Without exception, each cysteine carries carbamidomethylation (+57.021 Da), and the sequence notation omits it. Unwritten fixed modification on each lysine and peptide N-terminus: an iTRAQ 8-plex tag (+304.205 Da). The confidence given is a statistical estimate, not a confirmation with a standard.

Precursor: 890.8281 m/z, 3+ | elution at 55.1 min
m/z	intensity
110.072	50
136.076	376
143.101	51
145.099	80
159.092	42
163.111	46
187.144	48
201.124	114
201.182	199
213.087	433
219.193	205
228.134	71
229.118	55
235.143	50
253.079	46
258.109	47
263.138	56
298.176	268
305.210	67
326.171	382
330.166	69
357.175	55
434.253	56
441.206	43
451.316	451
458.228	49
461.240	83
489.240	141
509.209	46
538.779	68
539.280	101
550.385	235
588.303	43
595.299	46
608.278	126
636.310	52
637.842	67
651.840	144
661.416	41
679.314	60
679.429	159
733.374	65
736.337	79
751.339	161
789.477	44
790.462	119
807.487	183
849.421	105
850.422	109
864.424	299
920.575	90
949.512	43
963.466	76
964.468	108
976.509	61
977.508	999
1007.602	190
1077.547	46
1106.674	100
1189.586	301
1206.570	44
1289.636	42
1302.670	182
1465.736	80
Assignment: ESDDLLPDIYVVSLQEVK
Conf.: secure, 99%
Close rivals: none close
Theoretical neutral mass: 2669.4625 Da; From protein: Phosphatidylinositol 4,5-bisphosphate 5-phosphatase A (C7M84_009814, A0A423T5Z1); Residues: 32-49; Organism: Penaeus vannamei
Fragment assignments:
m/z 451.316: y1
m/z 550.385: y2
m/z 679.429: y3
m/z 807.487: y4
m/z 920.575: y5
m/z 1007.602: y6
m/z 1106.674: y7
m/z 434.253: b1
m/z 636.310: b3
m/z 751.339: b4
m/z 864.424: b5
m/z 977.508: b6
m/z 1189.586: b8
m/z 1302.670: b9
m/z 1465.736: b10
m/z 661.416: y3-H2O
m/z 789.477: y4-H2O
m/z 790.462: y4-NH3
m/z 949.512: a6
m/z 201.124: int. SL
m/z 213.087: int. PD
m/z 229.118: int. DL
m/z 235.143: int. YV-CO
m/z 258.109: int. QE
m/z 263.138: int. YV
m/z 326.171: int. LPD
m/z 357.175: int. QEV
m/z 588.303: int. PDIYV
m/z 136.076: immonium Y
m/z 305.210: tag ion

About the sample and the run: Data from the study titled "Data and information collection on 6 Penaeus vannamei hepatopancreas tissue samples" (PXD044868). Sampled organism(s): Penaeus vannamei. The sample: material: hepatopancreas; treatment: white spot syndrome virus infection; time: 12 h post infection. Enzyme used for proteolysis: trypsin. Spectra from Q Exactive HF.